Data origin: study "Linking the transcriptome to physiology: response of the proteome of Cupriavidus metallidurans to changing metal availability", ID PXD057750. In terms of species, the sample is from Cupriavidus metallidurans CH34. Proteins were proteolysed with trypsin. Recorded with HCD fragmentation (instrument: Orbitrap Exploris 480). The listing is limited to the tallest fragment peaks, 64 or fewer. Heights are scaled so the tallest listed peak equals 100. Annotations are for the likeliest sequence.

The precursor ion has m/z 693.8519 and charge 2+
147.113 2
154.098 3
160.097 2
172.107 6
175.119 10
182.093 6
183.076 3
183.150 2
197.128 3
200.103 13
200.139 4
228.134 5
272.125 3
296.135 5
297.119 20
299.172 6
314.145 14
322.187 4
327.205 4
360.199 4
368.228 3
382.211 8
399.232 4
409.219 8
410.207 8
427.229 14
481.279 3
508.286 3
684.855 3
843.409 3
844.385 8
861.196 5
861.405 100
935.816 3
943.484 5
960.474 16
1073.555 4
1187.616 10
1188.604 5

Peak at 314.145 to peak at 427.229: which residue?
Gap: 113.084 | Match: leucine or isoleucine (L/I) | Residue mass: 113.084

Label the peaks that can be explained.
175.119 y1; 360.199 y3; 861.405 y8; 960.474 y9; 1073.555 y10; 200.103 b2; 314.145 b3; 427.229 b4; 844.385 y8-17; 182.093 b2-18; 183.076 b2-17; 296.135 b3-18; 297.119 b3-17; 409.219 b4-18; 410.207 b4-17; 508.286 b5-18; 172.107 a2; 399.232 a4; 197.128 int. VP; 200.139 int. NL-28; 228.134 int. NL; 299.172 int. ANL; 327.205 int. NLV

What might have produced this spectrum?
QANLVPSTSEANR - 99%

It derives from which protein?
Tyrosine--tRNA ligase (tyrS, Q1LRC3), residues 360 to 372.